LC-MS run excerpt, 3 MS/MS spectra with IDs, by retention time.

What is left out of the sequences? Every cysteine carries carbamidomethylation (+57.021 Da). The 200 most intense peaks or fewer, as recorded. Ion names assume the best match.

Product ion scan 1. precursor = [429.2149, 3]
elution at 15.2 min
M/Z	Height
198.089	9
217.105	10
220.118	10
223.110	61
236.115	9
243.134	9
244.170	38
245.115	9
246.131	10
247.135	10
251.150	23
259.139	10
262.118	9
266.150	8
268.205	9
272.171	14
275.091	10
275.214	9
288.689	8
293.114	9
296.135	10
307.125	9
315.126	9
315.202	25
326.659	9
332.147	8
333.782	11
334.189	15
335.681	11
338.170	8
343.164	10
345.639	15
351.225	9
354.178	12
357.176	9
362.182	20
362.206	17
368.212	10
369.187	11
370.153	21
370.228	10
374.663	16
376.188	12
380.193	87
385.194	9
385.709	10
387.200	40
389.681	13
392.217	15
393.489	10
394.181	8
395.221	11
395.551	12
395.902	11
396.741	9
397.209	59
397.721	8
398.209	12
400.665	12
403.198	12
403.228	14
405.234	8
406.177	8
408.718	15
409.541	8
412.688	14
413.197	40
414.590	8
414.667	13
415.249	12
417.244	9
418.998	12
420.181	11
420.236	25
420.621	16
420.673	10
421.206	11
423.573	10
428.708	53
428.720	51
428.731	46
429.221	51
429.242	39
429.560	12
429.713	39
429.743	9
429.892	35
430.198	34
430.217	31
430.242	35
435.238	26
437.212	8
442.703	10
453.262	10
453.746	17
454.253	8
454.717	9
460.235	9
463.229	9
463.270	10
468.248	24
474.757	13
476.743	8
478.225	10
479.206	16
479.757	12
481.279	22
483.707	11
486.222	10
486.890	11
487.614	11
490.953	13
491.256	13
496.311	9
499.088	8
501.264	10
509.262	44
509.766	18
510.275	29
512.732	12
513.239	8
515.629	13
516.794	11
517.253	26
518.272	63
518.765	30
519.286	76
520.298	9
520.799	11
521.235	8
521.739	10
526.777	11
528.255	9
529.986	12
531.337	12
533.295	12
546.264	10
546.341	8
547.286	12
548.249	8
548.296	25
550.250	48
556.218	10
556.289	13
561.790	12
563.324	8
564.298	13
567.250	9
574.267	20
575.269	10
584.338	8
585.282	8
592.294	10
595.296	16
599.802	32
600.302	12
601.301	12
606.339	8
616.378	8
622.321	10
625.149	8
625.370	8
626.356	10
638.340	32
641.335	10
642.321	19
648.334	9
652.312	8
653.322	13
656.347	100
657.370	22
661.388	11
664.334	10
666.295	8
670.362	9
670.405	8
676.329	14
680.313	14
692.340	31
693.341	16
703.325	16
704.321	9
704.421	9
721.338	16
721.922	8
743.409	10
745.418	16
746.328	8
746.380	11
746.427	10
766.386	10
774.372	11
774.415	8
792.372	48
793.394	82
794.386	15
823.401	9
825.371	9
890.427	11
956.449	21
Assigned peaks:
315.202	y3 +APK
519.286	y5 +GF
656.347	y6 +H
397.209	y7++ +H
453.746	y8++ +L
518.272	y9++ +E
599.802	y10++ +Y
412.688	b7++
486.222	b8++ +F
521.739	b9++ +A
509.262	y9-H2O++
512.732	b9-H2O++
223.110	a2
332.147	int(HHG)
362.182	int(ELH-H2O)
380.193	int(ELH)
517.253	int(ELHH)
509.766	y9-H2O++ isotope
600.302	y10++ isotope
Rank 1: SYELHHGFAPK
Posterior probability: 99%

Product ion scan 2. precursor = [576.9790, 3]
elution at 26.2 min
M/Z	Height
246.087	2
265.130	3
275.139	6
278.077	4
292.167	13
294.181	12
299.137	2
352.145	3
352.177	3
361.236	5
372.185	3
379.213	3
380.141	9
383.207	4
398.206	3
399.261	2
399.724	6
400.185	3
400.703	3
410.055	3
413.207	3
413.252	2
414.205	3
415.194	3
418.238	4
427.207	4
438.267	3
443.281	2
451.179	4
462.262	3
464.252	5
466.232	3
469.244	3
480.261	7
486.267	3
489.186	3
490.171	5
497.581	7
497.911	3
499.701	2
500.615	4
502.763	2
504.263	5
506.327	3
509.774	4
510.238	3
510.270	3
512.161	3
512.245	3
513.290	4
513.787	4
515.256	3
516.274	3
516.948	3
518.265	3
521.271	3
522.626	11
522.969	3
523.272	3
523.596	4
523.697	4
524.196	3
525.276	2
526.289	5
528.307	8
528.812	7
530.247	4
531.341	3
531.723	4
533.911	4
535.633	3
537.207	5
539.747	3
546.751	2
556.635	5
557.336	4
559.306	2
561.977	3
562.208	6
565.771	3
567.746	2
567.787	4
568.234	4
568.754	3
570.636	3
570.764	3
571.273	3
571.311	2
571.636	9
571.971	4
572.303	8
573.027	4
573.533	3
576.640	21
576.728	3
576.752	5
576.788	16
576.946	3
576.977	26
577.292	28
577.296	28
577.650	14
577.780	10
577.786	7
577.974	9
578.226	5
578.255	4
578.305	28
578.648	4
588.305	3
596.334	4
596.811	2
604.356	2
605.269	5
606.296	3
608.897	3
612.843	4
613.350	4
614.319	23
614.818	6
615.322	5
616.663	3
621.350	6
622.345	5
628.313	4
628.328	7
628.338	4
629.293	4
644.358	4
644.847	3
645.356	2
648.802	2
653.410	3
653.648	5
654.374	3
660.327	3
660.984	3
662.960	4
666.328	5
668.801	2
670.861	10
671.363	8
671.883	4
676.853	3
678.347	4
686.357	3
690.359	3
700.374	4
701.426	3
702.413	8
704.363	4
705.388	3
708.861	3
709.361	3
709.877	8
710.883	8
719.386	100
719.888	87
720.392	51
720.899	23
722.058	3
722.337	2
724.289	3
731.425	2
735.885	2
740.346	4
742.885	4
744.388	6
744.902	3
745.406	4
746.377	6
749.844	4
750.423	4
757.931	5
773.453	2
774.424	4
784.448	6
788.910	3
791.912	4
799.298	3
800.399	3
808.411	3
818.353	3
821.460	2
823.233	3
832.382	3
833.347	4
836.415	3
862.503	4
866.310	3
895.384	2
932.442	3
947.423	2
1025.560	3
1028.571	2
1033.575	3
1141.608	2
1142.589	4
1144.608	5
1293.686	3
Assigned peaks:
294.181	y2 +FK
506.327	y4 +LV
862.503	y7 +KNN
1025.560	y8 +Y
513.290	y8++
614.319	y10++ +SD
670.861	y11++ +I
719.386	y12++ +P
522.626	y13+++ +K
292.167	b2 +YK
704.363	b6
791.912	b13++
710.883	y12-NH3++
774.424	y13-H2O++
275.139	b2-NH3
372.185	b3-NH3
572.303	b5-NH3
686.357	b6-H2O
660.327	b11-NH3++
571.311	precursor-NH3+++
576.977	precursor+++
513.787	y8++ isotope
614.818	y10++ isotope
615.322	y10++ 2nd isotope
671.363	y11++ isotope
719.888	y12++ isotope
720.392	y12++ 2nd isotope
720.899	y12++ 3rd isotope
Rank 1: YKPISDYKNNLVFK
Posterior probability: 99%

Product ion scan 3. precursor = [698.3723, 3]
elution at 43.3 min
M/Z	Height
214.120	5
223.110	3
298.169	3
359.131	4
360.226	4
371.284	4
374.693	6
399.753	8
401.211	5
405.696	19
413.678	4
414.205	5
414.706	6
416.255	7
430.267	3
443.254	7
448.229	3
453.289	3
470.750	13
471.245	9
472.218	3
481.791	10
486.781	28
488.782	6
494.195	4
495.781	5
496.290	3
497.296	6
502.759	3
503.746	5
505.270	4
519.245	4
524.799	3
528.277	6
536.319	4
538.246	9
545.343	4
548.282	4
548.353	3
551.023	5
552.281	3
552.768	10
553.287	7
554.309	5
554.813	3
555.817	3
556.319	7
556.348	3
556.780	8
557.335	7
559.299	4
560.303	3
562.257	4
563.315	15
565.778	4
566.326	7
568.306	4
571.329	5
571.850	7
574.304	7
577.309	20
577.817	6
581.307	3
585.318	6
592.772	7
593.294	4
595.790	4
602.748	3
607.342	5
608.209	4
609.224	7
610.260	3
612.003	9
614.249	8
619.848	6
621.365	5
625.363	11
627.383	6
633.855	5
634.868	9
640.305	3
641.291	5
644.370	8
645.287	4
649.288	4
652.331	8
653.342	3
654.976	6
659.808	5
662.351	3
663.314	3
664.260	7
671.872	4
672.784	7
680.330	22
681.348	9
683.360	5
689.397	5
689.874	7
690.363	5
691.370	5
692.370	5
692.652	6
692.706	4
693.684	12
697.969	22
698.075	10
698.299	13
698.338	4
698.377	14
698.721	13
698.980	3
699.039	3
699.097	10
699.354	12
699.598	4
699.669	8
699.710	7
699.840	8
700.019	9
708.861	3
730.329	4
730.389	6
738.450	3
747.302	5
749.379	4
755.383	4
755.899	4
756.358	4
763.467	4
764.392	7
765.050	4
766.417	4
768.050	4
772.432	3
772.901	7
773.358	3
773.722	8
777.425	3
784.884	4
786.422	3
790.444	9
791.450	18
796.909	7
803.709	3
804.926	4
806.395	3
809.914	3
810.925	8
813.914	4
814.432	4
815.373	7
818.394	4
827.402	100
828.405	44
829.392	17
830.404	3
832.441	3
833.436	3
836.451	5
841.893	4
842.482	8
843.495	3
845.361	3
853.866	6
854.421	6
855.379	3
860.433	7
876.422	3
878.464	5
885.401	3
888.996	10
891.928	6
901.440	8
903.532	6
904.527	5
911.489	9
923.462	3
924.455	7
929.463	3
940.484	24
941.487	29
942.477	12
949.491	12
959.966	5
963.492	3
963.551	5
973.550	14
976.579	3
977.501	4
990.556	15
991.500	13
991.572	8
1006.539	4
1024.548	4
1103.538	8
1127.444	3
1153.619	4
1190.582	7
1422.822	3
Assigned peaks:
680.330	y6
827.402	y7 +F
414.205	y7++
940.484	y8 +L
470.750	y8++
1103.538	y9 +Y
552.281	y9++
1190.582	y10 +S
595.790	y10++
652.331	y11++ +L
545.343	b5
689.397	b7 +SG
790.444	b8 +T
903.532	b9 +L
990.556	b10 +S
495.781	b10++
1153.619	b11 +Y
577.309	b11++
633.855	b12++ +L
548.282	y5-H2O
663.314	y6-NH3
405.696	y7-NH3++
923.462	y8-NH3
772.432	b8-H2O
443.254	b9-H2O++
486.781	b10-H2O++
568.306	b11-H2O++
755.899	b14-NH3++
929.463	b17-H2O++
692.370	precursor-H2O+++
692.706	precursor-H2O+++ isotope
828.405	y7 isotope
Rank 1: IKGVFSGTLSYLFNNFSAK
Posterior probability: 90%

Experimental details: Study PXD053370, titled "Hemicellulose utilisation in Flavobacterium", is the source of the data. The sample analysed here came from Flavobacterium sp. F52. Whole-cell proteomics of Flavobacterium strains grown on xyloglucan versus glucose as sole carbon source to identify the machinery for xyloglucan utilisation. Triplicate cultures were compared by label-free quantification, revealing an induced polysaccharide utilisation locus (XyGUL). The sample: strain: DSM2064 (UW101); material: whole cells; medium: minimal A medium with glucose. Digestion was done with trypsin. Instrument used: Orbitrap Fusion.